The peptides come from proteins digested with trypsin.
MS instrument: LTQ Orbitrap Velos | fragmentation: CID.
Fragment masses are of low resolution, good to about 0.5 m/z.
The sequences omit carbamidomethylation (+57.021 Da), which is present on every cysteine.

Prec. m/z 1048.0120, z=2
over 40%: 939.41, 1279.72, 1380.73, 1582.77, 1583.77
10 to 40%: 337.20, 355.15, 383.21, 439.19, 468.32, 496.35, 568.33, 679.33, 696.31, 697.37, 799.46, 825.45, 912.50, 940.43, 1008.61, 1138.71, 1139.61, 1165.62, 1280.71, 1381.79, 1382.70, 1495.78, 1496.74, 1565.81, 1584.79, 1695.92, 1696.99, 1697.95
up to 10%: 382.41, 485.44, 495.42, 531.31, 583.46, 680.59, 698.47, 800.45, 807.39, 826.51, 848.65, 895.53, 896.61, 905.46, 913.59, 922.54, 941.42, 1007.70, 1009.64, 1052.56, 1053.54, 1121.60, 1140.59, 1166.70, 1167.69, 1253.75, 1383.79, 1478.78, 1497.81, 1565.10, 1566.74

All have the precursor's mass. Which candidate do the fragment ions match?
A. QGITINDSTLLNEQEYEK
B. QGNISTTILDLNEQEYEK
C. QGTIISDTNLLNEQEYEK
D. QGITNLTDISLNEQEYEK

Best fit: C
b and y ions matched in the spectrum: 11 for A, 9 for B, 14 for C and 9 for D.

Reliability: 99%
Annotation:
382.41	b4-H2O
383.21	b4-NH3
439.19	y3
485.44	a5
495.42	b5-H2O
496.35	b5-NH3
568.33	y4
679.33	y5-NH3
696.31	y5
697.37	b7-H2O
799.46	b8-NH3
800.45	b8-NH3 isotope
807.39	y6-H2O
825.45	y6
826.51	y6 isotope
848.65	y14^2+
912.50	b9-H2O
922.54	y7-NH3
939.41	y7
940.43	y7 isotope
1052.56	y8
1138.71	b11-H2O
1139.61	b11-NH3
1140.59	b11-NH3 isotope
1165.62	y9
1166.70	y9 isotope
1253.75	b12-NH3
1279.72	y10
1280.71	y10 isotope
1380.73	y11
1478.78	y12-NH3
1495.78	y12
1496.74	y12 isotope
1565.81	y13-NH3
1566.74	y13-NH3 isotope
1582.77	y13
1583.77	y13 isotope
1695.92	y14
1696.99	y14 isotope